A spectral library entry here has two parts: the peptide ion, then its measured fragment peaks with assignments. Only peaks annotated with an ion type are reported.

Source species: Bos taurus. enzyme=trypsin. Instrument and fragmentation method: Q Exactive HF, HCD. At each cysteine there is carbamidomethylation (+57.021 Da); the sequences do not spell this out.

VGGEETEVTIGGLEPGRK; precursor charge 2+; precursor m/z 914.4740
1. 129.1010|269 <a2>
2. 147.1116|182 <y1>
3. 244.0937|161 <internal GGE>
4. 316.1128|142 <internal GEE>
5. 457.2880|669 <y4>
6. 472.2006|159 <b5>
7. 702.2930|267 <b7>
8. 813.4581|822 <y8>
9. 884.4127|230 <b9-18>
10. 926.5399|381 <y9>
11. 1027.5859|999 <y10>
12. 1126.6495|396 <y11>
13. 1255.6908|311 <y12>
14. 1356.7448|362 <y13>
15. 1485.8091|144 <y14>
ID confidence: firm, 99%